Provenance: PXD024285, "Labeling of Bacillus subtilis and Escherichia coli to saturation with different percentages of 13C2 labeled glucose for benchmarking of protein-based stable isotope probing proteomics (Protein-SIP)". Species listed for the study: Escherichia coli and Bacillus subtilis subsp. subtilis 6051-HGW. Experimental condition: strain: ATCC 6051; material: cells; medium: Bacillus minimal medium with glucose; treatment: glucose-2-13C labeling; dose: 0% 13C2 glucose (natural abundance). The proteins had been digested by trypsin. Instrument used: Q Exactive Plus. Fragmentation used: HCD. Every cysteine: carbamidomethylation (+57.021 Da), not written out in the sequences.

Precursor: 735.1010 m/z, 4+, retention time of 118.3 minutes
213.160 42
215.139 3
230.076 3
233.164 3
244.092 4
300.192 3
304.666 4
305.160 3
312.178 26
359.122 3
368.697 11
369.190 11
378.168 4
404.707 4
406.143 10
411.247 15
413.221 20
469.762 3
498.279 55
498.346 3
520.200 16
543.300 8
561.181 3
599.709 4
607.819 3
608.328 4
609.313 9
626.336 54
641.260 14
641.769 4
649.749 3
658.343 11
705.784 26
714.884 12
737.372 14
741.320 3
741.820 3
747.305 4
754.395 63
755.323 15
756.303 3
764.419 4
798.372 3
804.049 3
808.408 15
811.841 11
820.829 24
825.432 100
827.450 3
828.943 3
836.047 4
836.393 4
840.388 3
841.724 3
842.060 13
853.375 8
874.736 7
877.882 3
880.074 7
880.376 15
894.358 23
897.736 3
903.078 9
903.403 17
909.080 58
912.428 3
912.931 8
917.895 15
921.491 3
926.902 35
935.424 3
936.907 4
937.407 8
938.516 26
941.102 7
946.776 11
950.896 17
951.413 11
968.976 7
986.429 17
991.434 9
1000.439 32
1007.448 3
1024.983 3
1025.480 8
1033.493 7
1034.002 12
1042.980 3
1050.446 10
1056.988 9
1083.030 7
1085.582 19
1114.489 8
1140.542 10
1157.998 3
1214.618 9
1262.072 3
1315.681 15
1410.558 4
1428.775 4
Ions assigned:
ion	m/z
b2	213.160
IT internal	215.139
DN internal	230.076
NE internal	244.092
b3	300.192
y5-H2O²⁺	304.666
y5-NH3²⁺	305.160
y2	312.178
DNE internal	359.122
y6-H2O²⁺	368.697
y6-NH3²⁺	369.190
TEF internal	378.168
y7-NH3²⁺	404.707
y3	411.247
y7²⁺	413.221
y8²⁺	469.762
y4	498.279
y9²⁺	543.300
y10²⁺	607.819
y5-H2O	608.328
y5-NH3	609.313
y5	626.336
y11²⁺	658.343
y12²⁺	714.884
y6-NH3	737.372
y6	754.395
b7-H2O	755.323
b7-NH3	756.303
y13²⁺	764.419
y7-NH3	808.408
y7	825.432
y14²⁺	828.943
y21³⁺	841.724
y22³⁺	880.074
y23³⁺	909.080
y15²⁺	912.428
y8-NH3	921.491
y8	938.516
y24³⁺	946.776
y16²⁺	968.976
y17-NH3²⁺	1024.983
y17-NH3²⁺ iso1	1025.480
y17²⁺	1033.493
y17²⁺ iso1	1034.002
y18²⁺	1083.030
y9	1085.582
y19²⁺	1140.542
y10	1214.618
y11	1315.681
b12	1410.558
y12	1428.775
Proposed peptide: VLSDNEDVELEEVITEFIAQQSVHR + a calcium ion in place of two protons (+37.947 Da) (site open)
Confidence: probable
Competing matches: none found
Protein match: Flagellar hook-associated protein 3 (flgL, P96501)
Position in protein: 255-279
Organism: Bacillus subtilis